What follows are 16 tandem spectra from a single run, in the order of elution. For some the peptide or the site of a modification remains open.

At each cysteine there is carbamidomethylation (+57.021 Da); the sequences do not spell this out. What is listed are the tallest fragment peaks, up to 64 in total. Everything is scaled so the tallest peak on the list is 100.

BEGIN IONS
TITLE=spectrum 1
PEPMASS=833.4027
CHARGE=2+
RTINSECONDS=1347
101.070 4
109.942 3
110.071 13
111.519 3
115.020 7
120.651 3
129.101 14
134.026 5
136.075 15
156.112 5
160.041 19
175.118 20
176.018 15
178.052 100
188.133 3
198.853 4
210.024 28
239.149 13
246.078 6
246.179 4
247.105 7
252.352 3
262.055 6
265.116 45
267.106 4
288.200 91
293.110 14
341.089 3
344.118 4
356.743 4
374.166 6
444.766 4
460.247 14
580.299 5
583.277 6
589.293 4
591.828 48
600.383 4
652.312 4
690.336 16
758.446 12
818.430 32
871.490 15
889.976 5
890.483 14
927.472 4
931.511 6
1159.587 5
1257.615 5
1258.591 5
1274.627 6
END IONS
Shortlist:
1. EYVDNNIKTEGDLR, near certain
Peak identities: 136.08 -> Y immonium | 175.12 -> y1 | 265.12 -> a2 | 288.20 -> y2 | 293.11 -> b2 | 344.12 -> int(DNN) | 374.17 -> b3-H2O | 460.25 -> y4 | 580.30 -> y10^2 | 589.29 -> y5 | 690.34 -> y6 | 818.43 -> y7 | 931.51 -> y8 | 1159.59 -> y10 | 1274.63 -> y11

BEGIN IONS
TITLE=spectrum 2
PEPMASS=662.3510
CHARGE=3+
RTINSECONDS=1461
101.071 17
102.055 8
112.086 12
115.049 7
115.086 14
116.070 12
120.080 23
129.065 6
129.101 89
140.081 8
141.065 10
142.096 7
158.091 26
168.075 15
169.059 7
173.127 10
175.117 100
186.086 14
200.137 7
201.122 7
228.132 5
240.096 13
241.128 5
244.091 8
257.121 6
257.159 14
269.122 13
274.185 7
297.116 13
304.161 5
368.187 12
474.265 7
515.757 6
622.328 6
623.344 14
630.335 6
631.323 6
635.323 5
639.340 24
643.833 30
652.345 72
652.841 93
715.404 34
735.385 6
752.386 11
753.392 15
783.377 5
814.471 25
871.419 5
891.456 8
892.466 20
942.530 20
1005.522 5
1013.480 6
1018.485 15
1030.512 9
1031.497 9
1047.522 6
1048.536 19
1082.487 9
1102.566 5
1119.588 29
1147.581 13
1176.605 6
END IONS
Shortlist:
1. GGEADKSAQAKQVGALVAER, very likely
Peak identities: 101.07 -> Q immonium | 102.06 -> E immonium | 112.09 -> R-NH3 immonium | 115.05 -> b2 | 158.09 -> y1-NH3 | 175.12 -> y1 | 228.13 -> int(VGA) | 244.09 -> b3 | 297.12 -> b4-H2O | 304.16 -> y2 | 474.27 -> y4 | 715.40 -> y7 | 814.47 -> y8 | 942.53 -> y9

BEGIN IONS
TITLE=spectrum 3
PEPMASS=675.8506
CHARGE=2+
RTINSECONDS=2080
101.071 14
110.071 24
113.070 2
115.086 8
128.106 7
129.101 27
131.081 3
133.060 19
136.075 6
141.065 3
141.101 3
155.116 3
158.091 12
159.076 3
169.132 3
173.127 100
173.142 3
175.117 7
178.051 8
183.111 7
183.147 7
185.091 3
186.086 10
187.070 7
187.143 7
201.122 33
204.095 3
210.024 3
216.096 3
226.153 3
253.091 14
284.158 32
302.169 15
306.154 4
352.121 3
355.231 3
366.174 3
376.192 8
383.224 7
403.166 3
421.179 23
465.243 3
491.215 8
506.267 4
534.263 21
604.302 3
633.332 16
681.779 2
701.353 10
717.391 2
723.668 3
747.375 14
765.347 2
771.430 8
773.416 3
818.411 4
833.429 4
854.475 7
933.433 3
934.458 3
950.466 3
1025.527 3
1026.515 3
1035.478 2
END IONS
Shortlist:
1. TVTVPAHDLVNAN, very likely
Peak identities: 110.07 -> H immonium | 133.06 -> y1 | 173.13 -> a2 | 183.11 -> b2-H2O | 186.09 -> y2-H2O | 187.07 -> y2-NH3 | 201.12 -> b2 | 204.10 -> y2 | 253.09 -> int(HD) | 284.16 -> b3-H2O | 302.17 -> b3 | 306.15 -> int(PAH) | 366.17 -> int(HDL) | 383.22 -> b4-H2O | 421.18 -> int(PAHD) | 465.24 -> int(HDLV) | 534.26 -> int(PAHDL) | 633.33 -> int(PAHDLV) | 765.35 -> y7-NH3 | 933.43 -> y9-NH3 | 950.47 -> y9

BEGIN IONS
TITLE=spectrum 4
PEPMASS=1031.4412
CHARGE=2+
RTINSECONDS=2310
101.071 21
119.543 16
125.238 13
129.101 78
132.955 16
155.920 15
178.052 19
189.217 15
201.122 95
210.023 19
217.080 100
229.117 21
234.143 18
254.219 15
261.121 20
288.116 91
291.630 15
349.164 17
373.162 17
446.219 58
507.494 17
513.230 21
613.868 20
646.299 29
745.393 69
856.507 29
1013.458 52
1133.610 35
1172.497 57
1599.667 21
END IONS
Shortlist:
1. TDAVGSIDMPDAQDEAPDSK, very likely
Peak identities: 101.07 -> Q immonium | 129.10 -> y1-H2O | 217.08 -> b2 | 234.14 -> y2 | 288.12 -> b3 | 446.22 -> y4 | 513.23 -> b6-H2O | 646.30 -> y6 | 1172.50 -> y11

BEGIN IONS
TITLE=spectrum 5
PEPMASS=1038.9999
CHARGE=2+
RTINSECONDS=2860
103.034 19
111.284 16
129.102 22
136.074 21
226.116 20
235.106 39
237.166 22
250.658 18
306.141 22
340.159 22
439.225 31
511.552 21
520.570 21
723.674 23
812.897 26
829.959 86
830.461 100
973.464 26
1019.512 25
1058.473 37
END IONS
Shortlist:
1. YAAFPQNVKPFDNIHCR, very likely
Peak identities: 136.07 -> Y immonium | 235.11 -> b2 | 306.14 -> b3 | 340.16 -> int(PQN) | 439.23 -> int(PQNV) | 812.90 -> y13^2 | 1019.51 -> b9 | 1058.47 -> y8

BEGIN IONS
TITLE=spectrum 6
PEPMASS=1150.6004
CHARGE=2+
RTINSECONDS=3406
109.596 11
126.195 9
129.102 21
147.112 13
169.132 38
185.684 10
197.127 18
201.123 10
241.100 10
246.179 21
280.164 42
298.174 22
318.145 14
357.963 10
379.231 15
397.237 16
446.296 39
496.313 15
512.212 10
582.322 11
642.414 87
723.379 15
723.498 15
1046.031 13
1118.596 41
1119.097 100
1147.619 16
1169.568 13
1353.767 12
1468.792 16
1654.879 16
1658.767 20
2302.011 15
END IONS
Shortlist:
1. LGM[Oxidation]TQVWDENNRVVPVTVVK, very likely
Peak identities: 129.10 -> y1-H2O | 147.11 -> y1 | 246.18 -> y2 | 280.16 -> int(PVT-H2O) | 298.17 -> int(PVT) | 318.15 -> b3 | 446.30 -> y4 | 582.32 -> b6-CH4SO | 642.41 -> y6 | 1118.60 -> p-CH4SO^2 | 1119.10 -> p-CH4SO^2 M+1 | 1353.77 -> y12 | 1468.79 -> y13 | 1654.88 -> y14 | 1658.77 -> b14

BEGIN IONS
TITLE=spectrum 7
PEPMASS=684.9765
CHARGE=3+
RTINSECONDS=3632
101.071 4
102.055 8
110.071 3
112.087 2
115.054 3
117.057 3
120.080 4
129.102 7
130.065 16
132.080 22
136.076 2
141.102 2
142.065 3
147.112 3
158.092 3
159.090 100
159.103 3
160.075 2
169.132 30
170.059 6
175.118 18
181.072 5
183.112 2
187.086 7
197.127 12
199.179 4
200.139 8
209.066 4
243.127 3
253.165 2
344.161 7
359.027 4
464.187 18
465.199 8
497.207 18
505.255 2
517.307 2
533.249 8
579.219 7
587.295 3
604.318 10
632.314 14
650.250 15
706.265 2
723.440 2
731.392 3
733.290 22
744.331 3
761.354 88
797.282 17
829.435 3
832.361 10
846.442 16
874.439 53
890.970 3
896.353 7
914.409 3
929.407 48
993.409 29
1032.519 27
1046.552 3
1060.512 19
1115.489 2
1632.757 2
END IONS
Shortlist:
1. RMTGSVELWPVM[Oxidation]ADCER, near certain
Peak identities: 102.06 -> E immonium | 112.09 -> R-NH3 immonium | 158.09 -> y1-NH3 | 159.09 -> W immonium | 169.13 -> int(PV-CO) | 175.12 -> y1 | 197.13 -> int(PV) | 344.16 -> int(PVM[Oxidation]) | 464.19 -> y3 | 497.21 -> y8^2 | 505.26 -> a5 | 533.25 -> b5 | 579.22 -> y4 | 604.32 -> a6 | 632.31 -> b6 | 650.25 -> y5 | 733.29 -> y6-CH4SO | 744.33 -> b7-NH3 | 761.35 -> b7 | 797.28 -> y6 | 832.36 -> y7-CH4SO | 846.44 -> a8 | 874.44 -> b8 | 896.35 -> y7 | 929.41 -> y8-CH4SO | 993.41 -> y8 | 1032.52 -> a9 | 1060.51 -> b9 | 1115.49 -> y9-CH4SO

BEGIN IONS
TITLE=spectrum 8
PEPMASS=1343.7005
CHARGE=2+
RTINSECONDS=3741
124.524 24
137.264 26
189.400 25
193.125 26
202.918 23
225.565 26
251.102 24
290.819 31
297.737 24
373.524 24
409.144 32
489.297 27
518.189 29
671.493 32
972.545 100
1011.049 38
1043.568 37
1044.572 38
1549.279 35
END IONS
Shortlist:
1. SYALLDENKYTFVVAPGSNKTQIK, toss-up
Peak identities: 251.10 -> b2 | 489.30 -> y4 | 972.55 -> y9 | 1043.57 -> y10 | 1044.57 -> y10 M+1

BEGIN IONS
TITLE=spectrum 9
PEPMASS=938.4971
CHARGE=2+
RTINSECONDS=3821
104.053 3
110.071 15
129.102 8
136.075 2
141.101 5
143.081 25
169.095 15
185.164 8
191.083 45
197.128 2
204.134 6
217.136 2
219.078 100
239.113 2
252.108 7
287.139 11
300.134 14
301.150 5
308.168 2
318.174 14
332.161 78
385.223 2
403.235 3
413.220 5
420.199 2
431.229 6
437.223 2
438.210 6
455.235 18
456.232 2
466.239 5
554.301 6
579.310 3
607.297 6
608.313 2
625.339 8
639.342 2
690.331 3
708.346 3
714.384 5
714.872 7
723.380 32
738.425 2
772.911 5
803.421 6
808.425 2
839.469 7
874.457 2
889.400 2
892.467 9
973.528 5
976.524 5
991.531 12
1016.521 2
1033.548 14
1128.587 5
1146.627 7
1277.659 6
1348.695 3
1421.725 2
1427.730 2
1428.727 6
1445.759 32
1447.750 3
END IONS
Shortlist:
1. SMIVPAMLGHTIAVHNGK, near certain
Peak identities: 104.05 -> M immonium | 110.07 -> H immonium | 129.10 -> y1-H2O | 141.10 -> int(PA-CO) | 169.10 -> int(PA) | 191.08 -> a2 | 197.13 -> int(VP) | 204.13 -> y2 | 219.08 -> b2 | 239.11 -> int(HT) | 252.11 -> int(HN) | 300.13 -> int(PAM) | 301.15 -> y3-NH3 | 308.17 -> int(LGH) | 318.17 -> y3 | 332.16 -> b3 | 403.24 -> a4 | 413.22 -> b4-H2O | 431.23 -> b4 | 437.22 -> y4-H2O | 438.21 -> y4-NH3 | 455.24 -> y4 | 554.30 -> y5 | 607.30 -> int(PAMLGH) | 608.31 -> y6-NH3 | 625.34 -> y6 | 639.34 -> y12^2 | 714.38 -> y14-H2O^2 | 714.87 -> y14-NH3^2 | 723.38 -> y14^2 | 738.43 -> y7 | 772.91 -> y15^2 | 839.47 -> y8 | 976.52 -> y9 | 1016.52 -> y10-NH3 | 1033.55 -> y10 | 1146.63 -> y11 | 1277.66 -> y12 | 1348.70 -> y13 | 1427.73 -> y14-H2O | 1428.73 -> y14-NH3 | 1445.76 -> y14

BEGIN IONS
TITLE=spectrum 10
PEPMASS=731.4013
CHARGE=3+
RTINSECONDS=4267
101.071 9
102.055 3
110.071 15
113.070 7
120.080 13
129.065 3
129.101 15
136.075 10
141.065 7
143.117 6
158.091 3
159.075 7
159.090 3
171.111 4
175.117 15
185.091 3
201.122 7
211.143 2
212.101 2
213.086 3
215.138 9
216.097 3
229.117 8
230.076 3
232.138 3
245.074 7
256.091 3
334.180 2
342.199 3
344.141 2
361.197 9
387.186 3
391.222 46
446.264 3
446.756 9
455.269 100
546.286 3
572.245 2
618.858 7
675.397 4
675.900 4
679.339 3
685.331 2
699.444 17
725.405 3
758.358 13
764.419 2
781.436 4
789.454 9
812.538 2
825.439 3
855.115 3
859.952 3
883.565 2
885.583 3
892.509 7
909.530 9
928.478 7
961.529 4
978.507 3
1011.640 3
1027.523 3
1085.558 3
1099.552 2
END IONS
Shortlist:
1. TGIDEVDLIVLDPPRAGAGRK, very likely
Peak identities: 102.06 -> E immonium | 129.10 -> y1-H2O | 141.07 -> b2-H2O | 159.08 -> b2 | 342.20 -> int(DLI) | 344.14 -> int(DEV) | 387.19 -> b4 | 446.76 -> y9-NH3^2 | 455.27 -> y9^2 | 618.86 -> y12^2 | 675.40 -> y13^2 | 675.90 -> y13^2 M+1 | 789.45 -> y15^2 | 892.51 -> y9-NH3 | 909.53 -> y9

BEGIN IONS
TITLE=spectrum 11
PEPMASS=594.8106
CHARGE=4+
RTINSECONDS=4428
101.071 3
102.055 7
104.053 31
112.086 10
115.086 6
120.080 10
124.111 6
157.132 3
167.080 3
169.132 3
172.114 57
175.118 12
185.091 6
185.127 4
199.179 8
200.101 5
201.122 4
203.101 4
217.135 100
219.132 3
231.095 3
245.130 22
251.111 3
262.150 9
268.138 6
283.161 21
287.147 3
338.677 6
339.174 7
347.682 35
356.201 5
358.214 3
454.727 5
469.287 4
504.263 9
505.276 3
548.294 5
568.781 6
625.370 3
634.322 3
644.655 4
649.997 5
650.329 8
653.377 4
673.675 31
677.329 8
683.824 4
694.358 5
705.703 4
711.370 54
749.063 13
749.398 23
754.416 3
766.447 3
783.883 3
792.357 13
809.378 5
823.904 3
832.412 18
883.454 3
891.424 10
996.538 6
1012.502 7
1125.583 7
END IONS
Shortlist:
1. MLIAQRPSLTEEVVDEFRSR, near certain
Peak identities: 101.07 -> Q immonium | 102.06 -> E immonium | 104.05 -> M immonium | 112.09 -> R-NH3 immonium | 120.08 -> F immonium | 157.13 -> int(IA-CO) | 167.08 -> int(PS-H2O) | 175.12 -> y1 | 185.09 -> int(PS) | 185.13 -> int(IA) | 200.10 -> int(AQ) | 201.12 -> int(SL) | 203.10 -> int(TE-CO) | 217.14 -> a2 | 231.10 -> int(TE) | 245.13 -> b2 | 262.15 -> y2 | 283.16 -> y4^2 | 338.68 -> y5-H2O^2 | 347.68 -> y5^2 | 356.20 -> int(AQR) | 358.21 -> b3 | 454.73 -> y7^2 | 469.29 -> int(IAQR) | 504.26 -> y8^2 | 548.29 -> y4-NH3 | 568.78 -> y9^2 | 650.00 -> y16^3 | 650.33 -> y16^3 M+1 | 673.68 -> y17^3 | 677.33 -> y5-NH3 | 683.82 -> y11^2 | 694.36 -> y5 | 705.70 -> b18^3 | 711.37 -> y18^3 | 749.06 -> y19^3 | 749.40 -> y19^3 M+1 | 783.88 -> y13^2 | 792.36 -> y6-NH3 | 809.38 -> y6 | 823.90 -> y14-NH3^2 | 832.41 -> y14^2 | 891.42 -> y7-NH3

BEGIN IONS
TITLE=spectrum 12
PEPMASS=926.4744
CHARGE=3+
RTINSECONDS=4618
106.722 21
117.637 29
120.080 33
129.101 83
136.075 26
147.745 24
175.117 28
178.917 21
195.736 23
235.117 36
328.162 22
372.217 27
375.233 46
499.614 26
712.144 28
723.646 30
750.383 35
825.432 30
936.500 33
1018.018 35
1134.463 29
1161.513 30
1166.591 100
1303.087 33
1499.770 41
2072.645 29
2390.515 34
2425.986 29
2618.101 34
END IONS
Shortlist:
1. KATAAAMVGSAFTAPHVTEFVTVDVTR, toss-up
Peak identities: 120.08 -> F immonium | 175.12 -> y1 | 372.22 -> b4 | 375.23 -> y3 | 750.38 -> y13^2 | 936.50 -> y8 | 1166.59 -> y10 | 1499.77 -> y13

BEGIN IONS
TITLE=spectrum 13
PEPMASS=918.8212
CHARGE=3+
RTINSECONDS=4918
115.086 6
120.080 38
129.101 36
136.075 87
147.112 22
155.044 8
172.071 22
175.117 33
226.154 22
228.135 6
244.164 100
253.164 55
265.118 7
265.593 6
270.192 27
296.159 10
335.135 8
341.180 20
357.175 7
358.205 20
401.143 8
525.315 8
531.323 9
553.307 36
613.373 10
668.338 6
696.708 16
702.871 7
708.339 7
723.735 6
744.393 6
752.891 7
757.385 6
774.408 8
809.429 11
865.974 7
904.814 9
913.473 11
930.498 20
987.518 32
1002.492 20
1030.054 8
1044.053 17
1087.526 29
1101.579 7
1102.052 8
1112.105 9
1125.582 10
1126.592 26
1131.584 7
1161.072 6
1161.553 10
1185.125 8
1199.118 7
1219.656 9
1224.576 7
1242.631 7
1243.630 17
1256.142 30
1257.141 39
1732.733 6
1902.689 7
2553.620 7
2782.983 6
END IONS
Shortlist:
1. LRPGEPPTREAAQTLLENLYFNPK, near certain
Peak identities: 120.08 -> F immonium | 129.10 -> y1-H2O | 136.08 -> Y immonium | 147.11 -> y1 | 175.12 -> b3-H2O^2 | 226.15 -> y2-H2O | 228.14 -> int(NL) | 244.16 -> y2 | 253.16 -> b2-NH3 | 270.19 -> b2 | 296.16 -> int(PPT) | 341.18 -> y3-NH3 | 357.18 -> int(LEN) | 358.21 -> y3 | 553.31 -> b5 | 668.34 -> y5 | 744.39 -> b14-NH3^2 | 752.89 -> b14^2 | 809.43 -> b15^2 | 865.97 -> b16^2 | 930.50 -> b17^2 | 987.52 -> b18^2 | 1044.05 -> b19^2 | 1101.58 -> y19^2 | 1125.58 -> b20^2 | 1199.12 -> b21^2 | 1256.14 -> b22^2

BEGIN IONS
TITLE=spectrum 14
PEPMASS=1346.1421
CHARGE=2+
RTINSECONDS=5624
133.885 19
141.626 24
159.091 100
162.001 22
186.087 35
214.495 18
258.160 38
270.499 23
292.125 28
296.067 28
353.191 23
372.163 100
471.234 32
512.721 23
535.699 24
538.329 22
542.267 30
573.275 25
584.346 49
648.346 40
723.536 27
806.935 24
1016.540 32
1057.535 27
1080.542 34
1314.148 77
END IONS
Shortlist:
1. GQWVAFPTHTELEDAVFDM[Oxidation]VVAGR, very likely
Peak identities: 159.09 -> W immonium | 186.09 -> b2 | 372.16 -> b3 | 471.23 -> b4 | 542.27 -> b5 | 584.35 -> y6-CH4SO | 648.35 -> y6 | 1016.54 -> y10-CH4SO | 1080.54 -> y10 | 1314.15 -> p-CH4SO^2

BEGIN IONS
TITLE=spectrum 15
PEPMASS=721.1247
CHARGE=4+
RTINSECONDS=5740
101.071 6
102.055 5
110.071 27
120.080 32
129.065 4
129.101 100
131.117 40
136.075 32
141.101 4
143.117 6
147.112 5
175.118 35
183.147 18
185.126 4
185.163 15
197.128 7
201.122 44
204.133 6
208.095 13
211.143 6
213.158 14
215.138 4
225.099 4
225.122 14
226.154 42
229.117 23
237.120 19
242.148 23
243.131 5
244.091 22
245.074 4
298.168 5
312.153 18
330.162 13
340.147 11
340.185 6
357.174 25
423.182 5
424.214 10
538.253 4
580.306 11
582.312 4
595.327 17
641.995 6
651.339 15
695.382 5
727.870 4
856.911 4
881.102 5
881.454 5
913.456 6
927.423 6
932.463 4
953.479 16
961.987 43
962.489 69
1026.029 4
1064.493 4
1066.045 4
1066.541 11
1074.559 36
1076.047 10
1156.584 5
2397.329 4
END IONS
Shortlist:
1. LQDITYPKPLEELLFHAYDTYRR, very likely
Peak identities: 101.07 -> Q immonium | 102.06 -> E immonium | 110.07 -> H immonium | 120.08 -> F immonium | 136.08 -> Y immonium | 175.12 -> y1 | 225.12 -> b2-NH3 | 242.15 -> b2 | 298.17 -> y4^2 | 312.15 -> int(DIT-H2O) | 330.16 -> int(DIT) | 340.15 -> b3-NH3 | 340.19 -> int(PLE) | 357.17 -> b3 | 582.31 -> int(PLEEL) | 595.33 -> y4 | 727.87 -> y11^2 | 856.91 -> y13^2 | 913.46 -> y14^2 | 927.42 -> y7-NH3 | 953.48 -> y15-NH3^2 | 961.99 -> y15^2 | 962.49 -> y15^2 M+1 | 1026.03 -> y16^2 | 1064.49 -> y8-NH3 | 1066.05 -> y17-NH3^2 | 1074.56 -> y17^2

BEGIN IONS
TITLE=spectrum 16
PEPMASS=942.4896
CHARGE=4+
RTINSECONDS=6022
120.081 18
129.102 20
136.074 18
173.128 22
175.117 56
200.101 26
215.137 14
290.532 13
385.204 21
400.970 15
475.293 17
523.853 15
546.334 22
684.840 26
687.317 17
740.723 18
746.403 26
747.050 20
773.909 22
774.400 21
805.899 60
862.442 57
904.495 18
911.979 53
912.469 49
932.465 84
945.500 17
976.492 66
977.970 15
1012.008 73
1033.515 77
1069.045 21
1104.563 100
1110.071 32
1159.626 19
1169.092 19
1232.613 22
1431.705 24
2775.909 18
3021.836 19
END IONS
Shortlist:
1. IGNRRGDNAPM[Oxidation]AVIELVEALTVAQQATGEAEAATKR, very likely
Peak identities: 175.12 -> y1 | 200.10 -> int(AQ) | 215.14 -> int(LT) | 385.20 -> b7^2 | 475.29 -> y4 | 546.33 -> y5 | 684.84 -> b13^2 | 746.40 -> y7 | 805.90 -> b15^2 | 862.44 -> b16^2 | 911.98 -> b17^2 | 932.47 -> y9 | 976.49 -> b18^2 | 1012.01 -> b19^2 | 1033.52 -> y10 | 1104.56 -> y11 | 1110.07 -> b21-H2O^2 | 1159.63 -> b22-H2O^2 | 1232.61 -> y12 | 1431.71 -> y14

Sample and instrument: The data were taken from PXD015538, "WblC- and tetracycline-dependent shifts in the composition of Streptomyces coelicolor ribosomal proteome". Sample source (organism): Streptomyces coelicolor A3(2). The study tests whether the antibiotic-responsive transcription factor WblC (WhiB7) changes the protein composition of ribosomes during tetracycline stress in Streptomyces coelicolor. 70S ribosome fractions from untreated wild type, tetracycline-treated wild type and tetracycline-treated ΔwblC cells were compared by label-free quantitative proteomics. Sample details: strain: A3(2); material: 70S ribosome fraction; genotype: wild type; treatment: untreated. Protease: trypsin. For these measurements the instrument was Q Exactive and fragmentation was done by HCD.